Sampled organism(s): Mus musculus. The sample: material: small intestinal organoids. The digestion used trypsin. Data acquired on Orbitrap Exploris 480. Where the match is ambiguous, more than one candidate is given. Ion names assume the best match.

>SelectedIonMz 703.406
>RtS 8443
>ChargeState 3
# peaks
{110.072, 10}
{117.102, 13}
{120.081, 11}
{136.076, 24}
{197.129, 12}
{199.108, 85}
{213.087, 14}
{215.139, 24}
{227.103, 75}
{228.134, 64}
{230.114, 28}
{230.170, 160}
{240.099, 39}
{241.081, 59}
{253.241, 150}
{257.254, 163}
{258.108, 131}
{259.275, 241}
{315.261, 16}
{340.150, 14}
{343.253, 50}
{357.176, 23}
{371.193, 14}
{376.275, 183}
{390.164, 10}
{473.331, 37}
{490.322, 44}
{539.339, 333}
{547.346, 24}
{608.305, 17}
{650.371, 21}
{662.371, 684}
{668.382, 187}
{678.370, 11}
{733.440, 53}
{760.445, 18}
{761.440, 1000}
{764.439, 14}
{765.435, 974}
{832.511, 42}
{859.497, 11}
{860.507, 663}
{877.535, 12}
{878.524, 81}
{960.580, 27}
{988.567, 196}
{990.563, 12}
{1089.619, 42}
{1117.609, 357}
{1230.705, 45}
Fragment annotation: immonium F at 120.081 | immonium Y at 136.076 | internal PE-CO at 199.108 | internal PE at 227.103 | internal VQ at 228.134 | internal QE-CO at 230.114 | cleaved tag at 230.170 | internal QE-H2O at 240.099 | internal QE at 258.108 | a1 at 315.261 | b1 at 343.253 | internal VQE at 357.176 | internal QEL at 371.193 | y1 at 376.275 | internal PEY at 390.164 | b2 at 490.322 | y2 at 539.339 | b3 at 547.346 | y3-H2O at 650.371 | b4 at 662.371 | y3 at 668.382 | a5 at 733.440 | b5 at 761.440 | y4 at 765.435 | a6 at 832.511 | b6 at 860.507 | y5 at 878.524 | b7 at 988.567 | a8 at 1089.619 | b8 at 1117.609
Match: [+229.1629]-LFGDVVQELLPEYK[+229.1629]
Match confidence: 99%
Modifications: a TMT 6/10/11-plex tag on the N-terminus and a TMT 6/10/11-plex tag on K14
Explained intensity: 86%
Cleavages seen: 13 of 13
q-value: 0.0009
Taxon: Mus musculus
Measured neutral mass: 2107.196 Da
Order not fixed by the main ion series: none